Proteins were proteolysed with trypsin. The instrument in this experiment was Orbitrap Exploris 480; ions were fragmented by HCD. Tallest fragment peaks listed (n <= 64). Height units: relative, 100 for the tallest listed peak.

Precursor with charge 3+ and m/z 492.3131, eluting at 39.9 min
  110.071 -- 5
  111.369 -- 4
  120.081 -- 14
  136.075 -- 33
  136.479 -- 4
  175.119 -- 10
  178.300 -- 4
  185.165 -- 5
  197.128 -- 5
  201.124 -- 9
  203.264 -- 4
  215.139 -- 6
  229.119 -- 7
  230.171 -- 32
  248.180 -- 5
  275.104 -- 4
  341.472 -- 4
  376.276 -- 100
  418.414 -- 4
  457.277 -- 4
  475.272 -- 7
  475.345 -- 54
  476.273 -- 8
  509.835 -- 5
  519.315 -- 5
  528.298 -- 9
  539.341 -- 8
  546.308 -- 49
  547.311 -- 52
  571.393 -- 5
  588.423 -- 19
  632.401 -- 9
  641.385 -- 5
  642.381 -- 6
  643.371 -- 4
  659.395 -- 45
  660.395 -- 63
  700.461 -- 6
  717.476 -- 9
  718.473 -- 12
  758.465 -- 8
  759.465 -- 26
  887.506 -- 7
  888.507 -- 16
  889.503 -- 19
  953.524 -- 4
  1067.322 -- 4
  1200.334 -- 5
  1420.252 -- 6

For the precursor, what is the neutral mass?
Applying (m/z − 1.00728) × 3 yields 1473.917 Da.

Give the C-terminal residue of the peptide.
Lysine [K].

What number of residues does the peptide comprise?
9 residues in total.

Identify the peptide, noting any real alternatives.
{"TK[+229.1629]EAVEVLK[+229.1629]": 0.90, "TK[+229.1629]EAVELVK[+229.1629]": 0.05}

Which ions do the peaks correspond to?
y1 376.28, y3 588.42, y4 717.48, b4 659.40, b5 758.47, b6 887.51, b4-H2O 641.39, cleaved tag 230.17